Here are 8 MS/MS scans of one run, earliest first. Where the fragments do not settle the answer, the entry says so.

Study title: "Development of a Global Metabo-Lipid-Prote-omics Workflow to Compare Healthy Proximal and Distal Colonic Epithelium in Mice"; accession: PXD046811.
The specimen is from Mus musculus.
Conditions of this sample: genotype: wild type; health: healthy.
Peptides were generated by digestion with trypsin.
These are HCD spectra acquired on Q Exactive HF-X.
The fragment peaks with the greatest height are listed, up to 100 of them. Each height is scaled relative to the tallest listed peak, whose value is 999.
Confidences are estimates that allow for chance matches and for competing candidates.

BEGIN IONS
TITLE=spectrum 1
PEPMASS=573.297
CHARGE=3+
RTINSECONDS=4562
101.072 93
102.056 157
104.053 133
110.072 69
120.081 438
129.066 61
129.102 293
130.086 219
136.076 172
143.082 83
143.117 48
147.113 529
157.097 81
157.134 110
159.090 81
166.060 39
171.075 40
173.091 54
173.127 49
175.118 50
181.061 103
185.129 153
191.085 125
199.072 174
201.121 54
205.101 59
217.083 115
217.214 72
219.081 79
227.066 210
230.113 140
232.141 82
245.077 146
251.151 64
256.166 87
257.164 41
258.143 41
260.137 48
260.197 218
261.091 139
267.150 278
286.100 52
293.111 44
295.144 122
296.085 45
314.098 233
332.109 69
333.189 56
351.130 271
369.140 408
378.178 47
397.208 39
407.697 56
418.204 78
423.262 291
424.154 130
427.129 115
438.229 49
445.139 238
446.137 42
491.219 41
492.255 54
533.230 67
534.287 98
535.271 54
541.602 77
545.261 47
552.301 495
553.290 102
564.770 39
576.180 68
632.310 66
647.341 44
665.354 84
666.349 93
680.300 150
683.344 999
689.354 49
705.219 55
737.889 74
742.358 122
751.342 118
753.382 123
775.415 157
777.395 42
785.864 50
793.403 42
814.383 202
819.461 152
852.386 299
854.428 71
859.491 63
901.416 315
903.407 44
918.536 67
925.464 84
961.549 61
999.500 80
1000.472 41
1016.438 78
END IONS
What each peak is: 147.113 is y1 +K, 438.229 is y4 +SFG, 666.349 is y6 +LD, 753.382 is y7 +S, 854.428 is y8 +T, 925.464 is y9 +A, 251.151 is b2 +IH, 665.354 is b6, 333.189 is b6(2+), 397.208 is b7(2+) +Q, 129.102 is y1-H2O, 130.086 is y1-NH3, 775.415 is b7-H2O, 632.310 is b12-NH3(2+), 777.395 is b15-H2O(2+), 101.072 is Imm-Q, 110.072 is Imm-H, 120.081 is Imm-F
Candidate sequences:
* IHSVDLQATSLDSFGK (confidence 0.99)
Monoisotopic mass: 1716.8683 Da | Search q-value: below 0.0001 | Observed mass: 1716.869 Da
Probable co-eluting peptide: EDSMMEYLK (2+, m/z 573.25): 245.077 is b2, 260.197 is y2, 332.109 is b3, 423.262 is y3, 552.301 is y4, 683.344 is y5, 814.383 is y6, 901.416 is y7

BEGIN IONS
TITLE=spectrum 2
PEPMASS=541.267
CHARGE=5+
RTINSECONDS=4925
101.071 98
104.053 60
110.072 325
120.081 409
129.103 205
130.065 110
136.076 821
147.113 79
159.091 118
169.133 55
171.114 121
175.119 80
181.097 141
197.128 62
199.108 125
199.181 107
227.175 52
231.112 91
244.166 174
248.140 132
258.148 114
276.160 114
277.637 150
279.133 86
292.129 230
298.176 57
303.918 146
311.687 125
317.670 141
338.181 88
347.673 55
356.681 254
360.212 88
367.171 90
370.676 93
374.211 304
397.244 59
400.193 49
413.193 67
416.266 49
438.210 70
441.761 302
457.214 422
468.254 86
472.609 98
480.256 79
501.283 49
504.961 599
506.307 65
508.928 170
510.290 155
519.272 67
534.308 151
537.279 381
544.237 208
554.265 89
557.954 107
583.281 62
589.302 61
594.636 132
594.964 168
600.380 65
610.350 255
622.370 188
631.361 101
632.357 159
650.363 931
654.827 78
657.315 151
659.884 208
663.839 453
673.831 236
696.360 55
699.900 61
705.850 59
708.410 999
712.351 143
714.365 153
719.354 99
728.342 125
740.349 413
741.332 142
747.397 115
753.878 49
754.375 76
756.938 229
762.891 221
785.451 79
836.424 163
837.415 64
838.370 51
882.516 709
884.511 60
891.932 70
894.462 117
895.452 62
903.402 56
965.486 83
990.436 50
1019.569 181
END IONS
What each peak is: 147.113 is y1 +K, 244.166 is y2 +P, 468.254 is y4 +HS, 583.281 is y5 +D, 696.360 is y6 +I, 663.839 is y11(2+), 714.365 is y12(2+) +T, 762.891 is y13(2+) +P, 508.928 is y13(3+), 836.424 is y14(2+) +F, 557.954 is y14(3+), 400.193 is b4, 457.214 is b5 +G, 554.265 is b6 +P, 277.637 is b6(2+), 740.349 is b7 +W, 370.676 is b7(2+), 903.402 is b8 +Y, 129.103 is y1-H2O, 654.827 is y11-H2O(2+), 705.850 is y12-NH3(2+), 753.878 is y13-H2O(2+), 754.375 is y13-NH3(2+), 891.932 is y15-NH3(2+), 728.342 is b13-H2O(2+), 712.351 is a7, 101.071 is Imm-Q, 110.072 is Imm-H, 120.081 is Imm-F, 136.076 is Imm-Y, 159.091 is Imm-W
Candidate sequences:
* ARGDGPWYQFPTPEKEFIDHSPK (confidence 0.99)
Monoisotopic mass: 2701.2925 Da | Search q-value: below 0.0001 | Observed mass: 2701.299 Da
Probable co-eluting peptide: SAAHIGLPPVTVHPGQALQLR (4+, m/z 541.31): 175.119 is y1, 367.171 is b4, 480.256 is b5, 537.279 is b6, 600.380 is y5, 650.363 is b7, 882.516 is y8, 1019.569 is y9

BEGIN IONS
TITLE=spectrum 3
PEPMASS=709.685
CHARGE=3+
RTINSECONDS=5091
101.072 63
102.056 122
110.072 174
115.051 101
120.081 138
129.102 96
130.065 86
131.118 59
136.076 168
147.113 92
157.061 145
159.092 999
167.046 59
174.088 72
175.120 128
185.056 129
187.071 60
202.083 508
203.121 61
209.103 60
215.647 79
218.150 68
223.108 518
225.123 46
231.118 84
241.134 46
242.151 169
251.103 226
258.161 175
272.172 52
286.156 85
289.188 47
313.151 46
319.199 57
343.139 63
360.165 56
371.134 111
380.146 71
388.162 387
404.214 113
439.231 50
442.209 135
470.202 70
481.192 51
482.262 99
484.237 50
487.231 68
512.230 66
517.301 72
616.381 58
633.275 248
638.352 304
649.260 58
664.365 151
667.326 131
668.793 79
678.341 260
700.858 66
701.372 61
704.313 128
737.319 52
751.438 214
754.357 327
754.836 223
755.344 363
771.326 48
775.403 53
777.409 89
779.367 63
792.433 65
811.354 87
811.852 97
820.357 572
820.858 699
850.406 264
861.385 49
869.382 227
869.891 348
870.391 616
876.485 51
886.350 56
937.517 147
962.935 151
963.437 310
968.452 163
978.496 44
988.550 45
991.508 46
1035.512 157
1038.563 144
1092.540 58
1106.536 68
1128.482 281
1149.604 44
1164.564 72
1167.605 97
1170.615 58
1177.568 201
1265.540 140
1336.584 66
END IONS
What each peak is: 147.113 is y1 +K, 218.150 is y2 +A, 289.188 is y3 +A, 404.214 is y4 +D, 517.301 is y5 +I, 664.365 is y6 +F, 792.433 is y7 +Q, 978.496 is y9 +GE, 1035.512 is y10 +G, 1164.564 is y11 +E, 779.367 is b7, 850.406 is b8 +A, 1092.540 is b10 +LE, 129.102 is y1-H2O, 775.403 is y7-NH3, 101.072 is Imm-Q, 102.056 is Imm-E, 110.072 is Imm-H, 120.081 is Imm-F
Candidate sequences:
* LGEHNIDALEGGEQFIDAAK (confidence 0.90)
Monoisotopic mass: 2126.0280 Da | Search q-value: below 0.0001 | Observed mass: 2126.033 Da
Probable co-eluting peptide: SNWVMTAAHC[Carbamidomethyl]VDSPMTYR (3+, m/z 709.32): 175.120 is y1, 202.083 is b2, 388.162 is b3, 439.231 is y3, 487.231 is b4, 667.326 is y5, 754.357 is y6, 869.382 is y7, 968.452 is y8, 1128.482 is y9, 1265.540 is y10, 1336.584 is y11

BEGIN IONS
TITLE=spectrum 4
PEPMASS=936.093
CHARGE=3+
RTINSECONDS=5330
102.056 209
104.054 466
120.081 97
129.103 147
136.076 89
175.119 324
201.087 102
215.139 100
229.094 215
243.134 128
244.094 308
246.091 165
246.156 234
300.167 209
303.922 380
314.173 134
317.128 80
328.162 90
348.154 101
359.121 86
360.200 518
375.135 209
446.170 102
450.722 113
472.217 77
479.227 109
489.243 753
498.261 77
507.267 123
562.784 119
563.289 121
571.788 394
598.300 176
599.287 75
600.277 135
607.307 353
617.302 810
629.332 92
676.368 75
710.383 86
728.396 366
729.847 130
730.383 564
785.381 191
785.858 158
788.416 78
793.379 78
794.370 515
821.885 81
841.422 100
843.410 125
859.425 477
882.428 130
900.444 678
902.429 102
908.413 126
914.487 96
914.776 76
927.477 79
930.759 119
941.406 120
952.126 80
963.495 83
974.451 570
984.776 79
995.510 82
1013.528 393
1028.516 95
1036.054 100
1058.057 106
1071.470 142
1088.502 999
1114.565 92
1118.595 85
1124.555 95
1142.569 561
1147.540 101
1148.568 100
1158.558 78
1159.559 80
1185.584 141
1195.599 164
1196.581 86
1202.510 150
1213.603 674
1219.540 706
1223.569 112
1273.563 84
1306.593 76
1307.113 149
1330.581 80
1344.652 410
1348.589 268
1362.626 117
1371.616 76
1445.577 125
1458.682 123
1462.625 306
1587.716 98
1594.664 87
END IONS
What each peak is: 175.119 is y1 +R, 246.156 is y2 +A, 360.200 is y3 +N, 489.243 is y4 +E, 617.302 is y5 +Q, 730.383 is y6 +L, 859.425 is y7 +E, 974.451 is y8 +D, 1088.502 is y9 +N, 1219.540 is y10 +M, 1348.589 is y11 +E, 1462.625 is y12 +N, 243.134 is b2 +EL, 629.332 is b5 +RET, 728.396 is b6 +V, 900.444 is b8 +GD, 450.722 is b8(2+), 1013.528 is b9 +L, 507.267 is b9(2+), 1142.569 is b10 +E, 571.788 is b10(2+), 1213.603 is b11 +A, 607.307 is b11(2+), 1344.652 is b12 +M, 1458.682 is b13 +N, 729.847 is b13(2+), 1587.716 is b14 +E, 794.370 is b14(2+), 472.217 is y4-NH3, 599.287 is y5-H2O, 600.277 is y5-NH3, 841.422 is y7-H2O, 1071.470 is y9-NH3, 1202.510 is y10-NH3, 1330.581 is y11-H2O, 1273.563 is y22-H2O(2+), 710.383 is b6-H2O, 882.428 is b8-H2O, 995.510 is b9-H2O, 498.261 is b9-H2O(2+), 1124.555 is b10-H2O, 562.784 is b10-H2O(2+), 1195.599 is b11-H2O, 1196.581 is b11-NH3, 598.300 is b11-H2O(2+), 785.858 is b14-NH3(2+), 102.056 is a1, 215.139 is a2, 201.087 is int. EA, 244.094 is int. NE, 246.091 is int. MN, 314.173 is int. LEA, 317.128 is int. AMN, 359.121 is int. NDE, 375.135 is int. MNE, 446.170 is int. EAMN, 104.054 is Imm-M, 563.289 is b10-H2O(2+) 13C
Candidate sequences:
* ELRETVGDLEAMNEMNDELQENAR (confidence 0.99)
Monoisotopic mass: 2805.2545 Da | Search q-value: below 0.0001 | Observed mass: 2805.257 Da

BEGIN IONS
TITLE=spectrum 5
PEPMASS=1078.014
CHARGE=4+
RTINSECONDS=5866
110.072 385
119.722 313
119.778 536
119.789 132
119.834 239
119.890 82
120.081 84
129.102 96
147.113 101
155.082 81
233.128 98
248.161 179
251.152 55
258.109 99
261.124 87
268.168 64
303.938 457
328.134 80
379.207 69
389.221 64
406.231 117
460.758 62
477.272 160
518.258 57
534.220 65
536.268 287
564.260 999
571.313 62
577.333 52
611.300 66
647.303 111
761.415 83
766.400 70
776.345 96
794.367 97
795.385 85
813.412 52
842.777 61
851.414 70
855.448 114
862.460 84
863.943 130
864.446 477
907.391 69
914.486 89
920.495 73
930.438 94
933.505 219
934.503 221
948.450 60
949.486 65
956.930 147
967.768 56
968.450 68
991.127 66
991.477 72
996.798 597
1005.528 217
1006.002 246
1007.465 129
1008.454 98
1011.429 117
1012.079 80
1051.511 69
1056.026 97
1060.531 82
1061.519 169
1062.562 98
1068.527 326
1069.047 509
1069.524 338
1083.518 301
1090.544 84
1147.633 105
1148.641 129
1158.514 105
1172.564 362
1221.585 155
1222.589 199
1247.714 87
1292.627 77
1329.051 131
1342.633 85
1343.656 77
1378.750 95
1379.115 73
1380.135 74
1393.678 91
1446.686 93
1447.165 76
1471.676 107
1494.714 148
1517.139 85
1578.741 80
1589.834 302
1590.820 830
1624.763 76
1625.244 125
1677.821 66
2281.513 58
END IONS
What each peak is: 147.113 is y1 +K, 1494.714 is y26(2+), 996.798 is y26(3+), 1624.763 is y28(2+) +PY, 1083.518 is y28(3+), 1172.564 is y31(3+) +PGI, 1221.585 is y32(3+) +F, 389.221 is b3 +LFQ, 518.258 is b4 +E, 647.303 is b5 +E, 794.367 is b6 +F, 948.450 is b8 +PG, 1061.519 is b9 +I, 129.102 is y1-H2O, 1148.641 is y10-NH3, 930.438 is b8-H2O, 110.072 is Imm-H, 120.081 is Imm-F
Candidate sequences:
* LFQEEFPGIPYPPDAAVEC[Carbamidomethyl]HRGEC[Carbamidomethyl]QSEGVLFFQGNRK (confidence 0.60)
Observed mass: 4308.027 Da
Probable co-eluting peptide: VTEQLIEAINNGDFEAYTK (2+, m/z 1078.03): 248.161 is y2, 571.313 is b5, 1158.514 is y10, 1342.633 is y12, 1471.676 is y13

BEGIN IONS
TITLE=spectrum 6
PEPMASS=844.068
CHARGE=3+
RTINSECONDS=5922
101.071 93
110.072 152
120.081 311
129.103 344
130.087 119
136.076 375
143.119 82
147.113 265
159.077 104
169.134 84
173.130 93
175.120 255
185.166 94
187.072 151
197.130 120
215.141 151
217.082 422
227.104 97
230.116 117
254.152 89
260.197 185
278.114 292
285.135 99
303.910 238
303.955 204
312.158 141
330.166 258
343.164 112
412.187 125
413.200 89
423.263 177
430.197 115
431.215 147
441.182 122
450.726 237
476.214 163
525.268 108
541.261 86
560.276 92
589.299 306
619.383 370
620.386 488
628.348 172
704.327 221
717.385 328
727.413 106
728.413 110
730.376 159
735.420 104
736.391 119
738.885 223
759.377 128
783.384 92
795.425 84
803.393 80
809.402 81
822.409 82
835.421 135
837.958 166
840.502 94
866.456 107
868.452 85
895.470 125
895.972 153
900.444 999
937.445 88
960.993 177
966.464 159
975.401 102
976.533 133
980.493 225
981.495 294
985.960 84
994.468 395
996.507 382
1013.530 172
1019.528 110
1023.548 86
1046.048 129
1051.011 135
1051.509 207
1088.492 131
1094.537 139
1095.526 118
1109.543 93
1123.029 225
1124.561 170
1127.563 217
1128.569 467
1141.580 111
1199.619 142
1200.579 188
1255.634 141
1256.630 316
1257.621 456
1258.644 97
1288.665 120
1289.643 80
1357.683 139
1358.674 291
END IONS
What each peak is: 175.120 is y1 +R, 476.214 is y4 +GED, 589.299 is y5 +I, 704.327 is y6 +D, 803.393 is y7 +V, 900.444 is y8 +P, 450.726 is y8(2+), 1013.530 is y9 +L, 1141.580 is y10 +Q, 1288.665 is y11 +F, 937.445 is y16(2+), 994.468 is y18(2+) +GG, 1051.011 is y19(2+) +I, 1094.537 is y20(2+) +S, 1123.029 is y21(2+) +G, 187.072 is b2 +AD, 343.164 is b4 +VG, 430.197 is b5 +S, 996.507 is y9-NH3, 1124.561 is y10-NH3, 985.960 is y18-NH3(2+), 412.187 is b5-H2O, 525.268 is b6-H2O, 159.077 is a2, 312.158 is int. PVD, 101.071 is Imm-Q, 110.072 is Imm-H, 120.081 is Imm-F, 1051.509 is y19(2+) 13C
Candidate sequences:
* ADVGSIGGTMSHEFQLPVDIGEDR (confidence 0.99)
Monoisotopic mass: 2529.1806 Da | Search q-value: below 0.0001 | Observed mass: 2529.182 Da
Probable co-eluting peptide: TDLTGAFNMDPVYLK (2+, m/z 842.92): 147.113 is y1, 217.082 is b2, 260.197 is y2, 330.166 is b3, 423.263 is y3, 431.215 is b4, 619.383 is y5

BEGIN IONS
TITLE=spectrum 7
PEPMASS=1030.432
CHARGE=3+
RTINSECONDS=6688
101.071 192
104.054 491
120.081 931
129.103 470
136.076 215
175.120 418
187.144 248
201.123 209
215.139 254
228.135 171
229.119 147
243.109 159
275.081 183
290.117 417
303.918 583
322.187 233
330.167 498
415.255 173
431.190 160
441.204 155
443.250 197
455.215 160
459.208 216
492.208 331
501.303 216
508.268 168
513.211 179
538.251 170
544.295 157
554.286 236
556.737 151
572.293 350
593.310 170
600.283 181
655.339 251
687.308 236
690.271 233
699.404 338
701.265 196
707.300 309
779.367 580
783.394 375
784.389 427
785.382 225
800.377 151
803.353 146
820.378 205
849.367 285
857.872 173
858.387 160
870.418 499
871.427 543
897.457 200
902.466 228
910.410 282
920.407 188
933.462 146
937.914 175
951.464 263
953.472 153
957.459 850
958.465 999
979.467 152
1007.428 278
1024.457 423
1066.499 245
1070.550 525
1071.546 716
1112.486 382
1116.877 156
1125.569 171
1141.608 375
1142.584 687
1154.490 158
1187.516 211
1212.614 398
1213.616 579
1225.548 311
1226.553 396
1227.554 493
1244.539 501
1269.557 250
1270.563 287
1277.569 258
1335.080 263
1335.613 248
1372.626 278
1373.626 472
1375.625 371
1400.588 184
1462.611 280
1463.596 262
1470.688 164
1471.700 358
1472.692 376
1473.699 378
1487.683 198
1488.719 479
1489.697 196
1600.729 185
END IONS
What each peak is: 175.120 is y1 +R, 593.310 is y5, 779.367 is y7 +GE, 910.410 is y8 +M, 1024.457 is y9 +N, 1187.516 is y10 +Y, 1244.539 is y11 +G, 1462.611 is y13 +SM, 1277.569 is y22(2+), 1335.080 is y23(2+) +D, 1400.588 is y24(2+) +M, 290.117 is b3 +TGM, 701.265 is b12(2+), 857.872 is b15(2+) +LIS, 1007.428 is y9-NH3, 849.367 is b15-NH3(2+), 104.054 is Imm-M, 120.081 is Imm-F, 136.076 is Imm-Y
Candidate sequences:
* TGMMDTDDFRAC[Carbamidomethyl]LISMGYNMGEAEFAR (confidence 0.90)
Monoisotopic mass: 3088.2857 Da | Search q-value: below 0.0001 | Observed mass: 3088.274 Da
Probable co-eluting peptide: FSTFDRDQDLFVQNC[Carbamidomethyl]AALSSGAFWFR (3+, m/z 1029.15): 322.187 is y2, 508.268 is y3, 655.339 is y4, 783.394 is y6, 957.459 is y8, 1070.550 is y9, 1212.614 is y11, 1225.548 is b10, 1372.626 is b11

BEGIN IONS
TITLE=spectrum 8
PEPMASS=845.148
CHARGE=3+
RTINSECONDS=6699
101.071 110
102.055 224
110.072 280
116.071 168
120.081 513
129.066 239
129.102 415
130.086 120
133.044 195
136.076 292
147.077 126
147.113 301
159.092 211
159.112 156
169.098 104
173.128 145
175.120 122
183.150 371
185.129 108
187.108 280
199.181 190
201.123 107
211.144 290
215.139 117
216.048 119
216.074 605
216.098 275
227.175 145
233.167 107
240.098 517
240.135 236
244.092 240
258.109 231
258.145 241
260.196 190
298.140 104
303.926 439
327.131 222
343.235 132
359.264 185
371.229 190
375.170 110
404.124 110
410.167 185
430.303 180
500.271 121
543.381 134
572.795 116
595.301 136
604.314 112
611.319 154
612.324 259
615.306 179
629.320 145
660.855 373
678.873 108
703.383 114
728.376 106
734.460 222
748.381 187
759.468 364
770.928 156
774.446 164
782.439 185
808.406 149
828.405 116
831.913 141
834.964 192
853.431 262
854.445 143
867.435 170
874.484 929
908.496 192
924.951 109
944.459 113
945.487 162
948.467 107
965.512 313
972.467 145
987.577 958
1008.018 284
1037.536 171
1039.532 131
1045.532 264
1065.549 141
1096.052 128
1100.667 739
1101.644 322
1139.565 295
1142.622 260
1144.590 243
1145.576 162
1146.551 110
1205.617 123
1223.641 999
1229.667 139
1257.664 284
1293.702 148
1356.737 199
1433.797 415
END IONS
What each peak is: 147.113 is y1 +K, 260.196 is y2 +L, 359.264 is y3 +V, 430.303 is y4 +A, 543.381 is y5 +I, 759.468 is y7 +TD, 874.484 is y8 +D, 987.577 is y9 +L, 1100.667 is y10 +L, 187.108 is b2 +VS, 258.145 is b3 +A, 371.229 is b4 +I, 734.460 is b7 +ILH, 1223.641 is b11, 612.324 is b11(2+), 660.855 is b12(2+) +P, 1433.797 is b13 +I, 129.102 is y1-H2O, 130.086 is y1-NH3, 169.098 is b2-H2O, 240.135 is b3-H2O, 1205.617 is b11-H2O, 159.112 is a2, 343.235 is a4, 110.072 is Imm-H, 136.076 is Imm-Y
Candidate sequences:
* VSAIILHPNYDPILLDTDIAVLK (confidence 0.99)
Monoisotopic mass: 2532.4203 Da | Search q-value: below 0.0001 | Observed mass: 2532.422 Da